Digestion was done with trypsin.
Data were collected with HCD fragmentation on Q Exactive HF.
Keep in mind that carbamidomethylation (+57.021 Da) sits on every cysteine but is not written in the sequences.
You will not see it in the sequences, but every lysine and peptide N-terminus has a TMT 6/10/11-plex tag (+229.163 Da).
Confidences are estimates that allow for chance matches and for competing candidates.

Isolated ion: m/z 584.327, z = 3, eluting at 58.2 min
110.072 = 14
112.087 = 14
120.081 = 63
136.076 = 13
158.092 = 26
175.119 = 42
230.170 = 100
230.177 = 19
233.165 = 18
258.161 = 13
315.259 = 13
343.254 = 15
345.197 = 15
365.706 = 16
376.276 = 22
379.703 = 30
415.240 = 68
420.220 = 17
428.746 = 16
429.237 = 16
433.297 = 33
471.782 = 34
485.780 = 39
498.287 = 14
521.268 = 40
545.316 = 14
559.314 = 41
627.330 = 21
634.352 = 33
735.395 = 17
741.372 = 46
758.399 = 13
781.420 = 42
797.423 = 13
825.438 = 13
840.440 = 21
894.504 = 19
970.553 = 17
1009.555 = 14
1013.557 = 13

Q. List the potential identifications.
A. ERENVLFLTSGTR
Estimated confidence: very high

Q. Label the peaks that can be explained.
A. 112.087 (Imm-R-17) | 120.081 (Imm-F) | 158.092 (y1-17) | 175.119 (y1) | 230.170 (whole tag) | 258.161 (b2^2+) | 379.703 (b4^2+) | 420.220 (y4) | 429.237 (b5^2+) | 485.780 (b6^2+) | 498.287 (b2-17) | 521.268 (y5) | 559.314 (b7^2+) | 627.330 (b3-17) | 634.352 (y6) | 741.372 (b4-17) | 758.399 (b4) | 781.420 (y7) | 840.440 (b5-17) | 894.504 (y8) | 970.553 (b6)